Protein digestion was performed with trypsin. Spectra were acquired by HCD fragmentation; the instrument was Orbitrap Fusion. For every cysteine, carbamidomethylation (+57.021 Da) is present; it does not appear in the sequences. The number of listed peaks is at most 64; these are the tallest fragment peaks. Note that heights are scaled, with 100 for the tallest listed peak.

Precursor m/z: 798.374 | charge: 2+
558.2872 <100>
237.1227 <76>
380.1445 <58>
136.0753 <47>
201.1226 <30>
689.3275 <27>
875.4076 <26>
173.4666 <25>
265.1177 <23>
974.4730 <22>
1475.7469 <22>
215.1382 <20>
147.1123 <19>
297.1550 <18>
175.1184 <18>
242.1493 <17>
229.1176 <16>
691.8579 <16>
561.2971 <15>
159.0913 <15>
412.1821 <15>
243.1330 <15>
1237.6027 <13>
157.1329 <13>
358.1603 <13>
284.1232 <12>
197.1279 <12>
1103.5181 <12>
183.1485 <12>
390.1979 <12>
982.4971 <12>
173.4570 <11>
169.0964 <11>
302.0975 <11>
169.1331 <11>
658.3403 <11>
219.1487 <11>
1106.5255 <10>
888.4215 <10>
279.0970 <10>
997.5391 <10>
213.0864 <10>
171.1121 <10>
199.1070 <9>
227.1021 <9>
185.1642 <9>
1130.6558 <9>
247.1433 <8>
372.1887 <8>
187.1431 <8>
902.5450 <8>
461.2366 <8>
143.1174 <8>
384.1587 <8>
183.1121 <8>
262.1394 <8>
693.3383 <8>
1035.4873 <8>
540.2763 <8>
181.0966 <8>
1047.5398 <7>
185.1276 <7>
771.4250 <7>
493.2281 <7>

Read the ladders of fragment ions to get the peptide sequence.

The precursor, m/z 798.374 with charge state 2+, has neutral mass 1594.733 Da.

Take water plus a proton (19.018) as the start and read the y series from the C-terminus:
y1 147.1123: +128.0945 = K
y2 262.1394: +115.0271 = D
y3 390.1979: +128.0585 = Q
y4 461.2366: +71.0387 = A
y5 558.2872: +97.0506 = P
y6 689.3275: +131.0403 = M
y7 875.4076: +186.0801 = W
y8 974.4730: +99.0654 = V
y9 1103.5181: +129.0451 = E
MH+ - last y ion: 492.22 = a gap, left open

b series read N-terminus first; origin at a proton (1.007):
b2 265.1177: +264.1104 = perhaps T + Y (order unknown)
b3 380.1445: +115.0268 = D
b4 493.2281: +113.0836 = L/I

Result: [264.1104 Da]DLEVWMPAQDK, incomplete where a mass is shown. Mass does not tell L from I, so L stands for either.

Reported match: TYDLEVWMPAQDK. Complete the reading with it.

264.1104: TY, 264.111 by calculation
The peptide's calculated mass is 1594.734 Da.

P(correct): 99%
Explained peaks: 136.0753 -> imm(Y), 147.1123 -> y1, 159.0913 -> imm(W), 169.0964 -> int. PA, 201.1226 -> int. DL-CO, 215.1382 -> int. LE-CO, 229.1176 -> int. DL, 237.1227 -> a2, 243.1330 -> int. LE, 262.1394 -> y2, 265.1177 -> b2, 279.0970 -> int. YD, 297.1550 -> int. PAQ, 358.1603 -> int. DLE, 372.1887 -> y3-H2O, 380.1445 -> b3, 390.1979 -> y3, 412.1821 -> int. PAQD, 461.2366 -> y4, 493.2281 -> b4, 540.2763 -> y5-H2O, 558.2872 -> y5, 689.3275 -> y6, 875.4076 -> y7, 974.4730 -> y8, 1103.5181 -> y9